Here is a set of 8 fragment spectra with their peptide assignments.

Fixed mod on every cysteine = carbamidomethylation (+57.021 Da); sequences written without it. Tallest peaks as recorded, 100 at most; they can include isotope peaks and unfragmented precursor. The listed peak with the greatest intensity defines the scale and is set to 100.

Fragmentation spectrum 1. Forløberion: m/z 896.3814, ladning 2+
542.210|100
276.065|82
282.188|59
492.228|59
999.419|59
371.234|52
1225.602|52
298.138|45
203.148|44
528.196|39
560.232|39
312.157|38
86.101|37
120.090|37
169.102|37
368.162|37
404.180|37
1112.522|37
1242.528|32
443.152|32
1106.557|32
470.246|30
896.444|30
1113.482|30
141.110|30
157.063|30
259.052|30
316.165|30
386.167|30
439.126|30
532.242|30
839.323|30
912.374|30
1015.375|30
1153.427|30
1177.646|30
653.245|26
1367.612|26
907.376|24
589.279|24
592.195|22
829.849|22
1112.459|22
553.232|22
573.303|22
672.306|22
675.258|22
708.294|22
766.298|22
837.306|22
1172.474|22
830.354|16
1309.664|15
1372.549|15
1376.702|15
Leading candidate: DCYQIISGFTDSEEK (0.99)
Matched intensity: 20%
Peak annotations: 276.065 b2, 439.126 b3, 492.228 y4, 708.294 y6, 912.374 y8, 999.419 y9, 1112.522 y10, 1225.602 y11

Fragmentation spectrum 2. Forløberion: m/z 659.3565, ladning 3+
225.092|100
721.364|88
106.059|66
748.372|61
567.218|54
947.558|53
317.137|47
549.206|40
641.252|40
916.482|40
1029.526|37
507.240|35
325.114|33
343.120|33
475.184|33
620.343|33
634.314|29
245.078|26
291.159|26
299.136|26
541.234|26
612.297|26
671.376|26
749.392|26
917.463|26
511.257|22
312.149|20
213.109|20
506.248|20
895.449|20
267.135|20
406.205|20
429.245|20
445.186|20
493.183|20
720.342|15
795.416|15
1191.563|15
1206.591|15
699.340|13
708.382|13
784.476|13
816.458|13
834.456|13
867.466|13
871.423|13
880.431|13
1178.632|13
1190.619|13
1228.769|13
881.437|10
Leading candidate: NPFFLEPAIIITITDGSK (0.90)
Matched intensity: 22%
Peak annotations: 506.248 b4, 507.240 y5, 721.364 y7, 748.372 b6, 816.458 y8-H2O, 834.456 y8, 947.558 y9, 1029.526 b9

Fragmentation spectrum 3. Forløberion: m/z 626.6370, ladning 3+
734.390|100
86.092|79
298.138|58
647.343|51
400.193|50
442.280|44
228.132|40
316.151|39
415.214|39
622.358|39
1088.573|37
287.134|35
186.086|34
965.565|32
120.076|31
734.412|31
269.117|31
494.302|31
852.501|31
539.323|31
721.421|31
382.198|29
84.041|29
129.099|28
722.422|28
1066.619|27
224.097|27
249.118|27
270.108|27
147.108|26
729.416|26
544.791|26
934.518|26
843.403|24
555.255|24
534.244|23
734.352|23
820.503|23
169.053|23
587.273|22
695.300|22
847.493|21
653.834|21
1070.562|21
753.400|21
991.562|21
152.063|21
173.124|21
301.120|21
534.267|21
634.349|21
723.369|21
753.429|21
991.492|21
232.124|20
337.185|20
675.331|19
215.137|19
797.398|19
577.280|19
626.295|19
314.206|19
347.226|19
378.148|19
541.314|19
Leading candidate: DSLVQSCPGSLSLCAGVK (0.90)
Matched intensity: 25%
Peak annotations: 228.132 int(AGV), 298.138 b3-H2O, 314.206 int(LSL), 316.151 b3, 415.214 b4, 534.267 y5, 544.791 y11 2+, 647.343 y6, 734.390 y7, 934.518 y9, 1070.562 y11-H2O, 1088.573 y11

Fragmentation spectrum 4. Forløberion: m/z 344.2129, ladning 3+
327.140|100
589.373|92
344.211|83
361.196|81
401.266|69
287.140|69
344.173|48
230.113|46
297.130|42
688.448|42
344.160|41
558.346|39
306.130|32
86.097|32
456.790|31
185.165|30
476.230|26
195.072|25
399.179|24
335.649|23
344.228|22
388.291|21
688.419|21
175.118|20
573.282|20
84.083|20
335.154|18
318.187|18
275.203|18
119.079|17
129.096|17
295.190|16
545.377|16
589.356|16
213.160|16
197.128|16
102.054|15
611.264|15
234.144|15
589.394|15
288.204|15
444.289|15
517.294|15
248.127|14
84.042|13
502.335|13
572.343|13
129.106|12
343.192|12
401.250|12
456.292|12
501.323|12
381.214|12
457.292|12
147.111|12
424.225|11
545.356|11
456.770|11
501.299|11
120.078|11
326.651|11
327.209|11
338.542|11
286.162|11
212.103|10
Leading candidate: TQLVSNLKK (0.99)
Matched intensity: 31%
Peak annotations: 86.097 imm. L/I, 147.111 y1, 212.103 b2-H2O, 230.113 b2, 275.203 y2, 295.190 y5 2+, 338.542 p-NH3 3+, 344.211 p 3+, 388.291 y3, 401.266 y7 2+, 456.292 y8-H2O 2+, 456.770 y8-NH3 2+, 502.335 y4, 572.343 y5-NH3, 589.373 y5, 688.448 y6

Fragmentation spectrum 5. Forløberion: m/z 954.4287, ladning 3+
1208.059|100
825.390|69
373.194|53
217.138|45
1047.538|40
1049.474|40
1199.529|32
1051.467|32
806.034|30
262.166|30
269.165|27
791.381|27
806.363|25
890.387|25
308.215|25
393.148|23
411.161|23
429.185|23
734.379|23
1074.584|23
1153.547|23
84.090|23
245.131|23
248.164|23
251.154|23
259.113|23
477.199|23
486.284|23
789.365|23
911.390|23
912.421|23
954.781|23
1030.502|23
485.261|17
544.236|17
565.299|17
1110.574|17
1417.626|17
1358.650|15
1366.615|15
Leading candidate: (-17.03)-QFSTPFQLQCHLENVHSPYESTTK (0.90)
Matched intensity: 26%
Peak annotations: 544.236 b5, 825.390 y7, 912.421 y8, 1049.474 y9, 1199.529 y20-NH3 2+, 1208.059 y20 2+, 1366.615 y23-H2O 2+

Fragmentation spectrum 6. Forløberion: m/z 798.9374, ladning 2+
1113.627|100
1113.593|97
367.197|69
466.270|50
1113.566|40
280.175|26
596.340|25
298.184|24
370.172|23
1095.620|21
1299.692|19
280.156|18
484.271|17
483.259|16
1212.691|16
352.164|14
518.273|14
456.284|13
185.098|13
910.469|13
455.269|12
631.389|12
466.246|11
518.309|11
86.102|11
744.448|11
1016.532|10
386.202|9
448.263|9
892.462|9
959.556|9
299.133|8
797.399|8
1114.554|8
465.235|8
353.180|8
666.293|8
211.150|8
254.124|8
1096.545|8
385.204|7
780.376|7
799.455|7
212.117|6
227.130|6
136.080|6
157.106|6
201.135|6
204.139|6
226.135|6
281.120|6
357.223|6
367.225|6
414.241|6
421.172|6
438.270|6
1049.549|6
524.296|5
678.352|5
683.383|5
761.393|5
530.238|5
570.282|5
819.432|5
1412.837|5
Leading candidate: SPISVPGGSALISNLGK (0.90)
Matched intensity: 40%
Peak annotations: 299.133 int(PGGS), 367.197 b4-H2O, 370.172 int(PGGSA), 385.204 b4, 414.241 y4-NH3, 456.284 a5, 466.270 b5-H2O, 483.259 int(PGGSAL), 484.271 b5, 631.389 y6, 744.448 y7, 959.556 y10, 1095.620 y12-H2O, 1113.627 y12, 1212.691 y13, 1412.837 y15

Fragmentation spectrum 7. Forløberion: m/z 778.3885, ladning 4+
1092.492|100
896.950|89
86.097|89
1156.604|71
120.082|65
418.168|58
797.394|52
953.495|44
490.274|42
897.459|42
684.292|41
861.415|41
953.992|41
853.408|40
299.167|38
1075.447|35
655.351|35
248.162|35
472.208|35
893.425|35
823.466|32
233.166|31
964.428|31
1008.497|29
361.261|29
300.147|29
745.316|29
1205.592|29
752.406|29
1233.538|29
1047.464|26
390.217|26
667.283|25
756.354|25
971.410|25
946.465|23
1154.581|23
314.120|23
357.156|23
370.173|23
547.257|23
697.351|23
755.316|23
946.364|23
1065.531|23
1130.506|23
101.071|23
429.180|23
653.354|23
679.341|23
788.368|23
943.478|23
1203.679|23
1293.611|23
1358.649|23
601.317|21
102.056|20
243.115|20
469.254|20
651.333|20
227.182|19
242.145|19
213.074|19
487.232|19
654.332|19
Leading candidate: IFNNQEFAQLLAQSVNHGFEAVYELTK (0.90)
Matched intensity: 43%
Peak annotations: 86.097 imm. L/I, 101.071 imm. Q, 102.056 imm. E, 120.082 imm. F, 233.166 a2, 248.162 y2, 653.354 y5, 752.406 y6, 797.394 y14 2+, 823.466 y7, 861.415 y15 2+, 893.425 b7, 896.950 y16 2+, 897.459 y16 2+ 13C, 953.495 y17 2+, 953.992 y17 2+ 13C, 1065.531 y19-NH3 2+, 1092.492 b9, 1156.604 y10, 1205.592 b10

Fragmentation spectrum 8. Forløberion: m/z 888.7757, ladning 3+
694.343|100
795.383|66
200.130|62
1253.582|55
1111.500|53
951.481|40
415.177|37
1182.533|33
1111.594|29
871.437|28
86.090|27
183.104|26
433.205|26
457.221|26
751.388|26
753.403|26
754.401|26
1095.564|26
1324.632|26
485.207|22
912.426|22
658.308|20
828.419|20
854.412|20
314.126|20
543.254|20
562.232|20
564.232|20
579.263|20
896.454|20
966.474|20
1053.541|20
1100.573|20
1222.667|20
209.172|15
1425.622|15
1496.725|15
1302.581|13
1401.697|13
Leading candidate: NILSNVDDILAATAAACGVTPTDFSK (0.90)
Matched intensity: 37%
Peak annotations: 694.343 y6, 795.383 y7, 951.481 y9, 966.474 b9-H2O, 1111.500 y10, 1182.533 y11, 1253.582 y12, 1324.632 y13, 1496.725 y15

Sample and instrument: Taxon: Homo sapiens. Deep one-shot shotgun proteome profiling of a human induced pluripotent stem cell line using a two-meter monolithic silica C18 capillary column without prefractionation. Measurements were done in triplicate to build a customized protein database; there are no experimental groups. Digested with trypsin. For these measurements the instrument was TripleTOF 5600.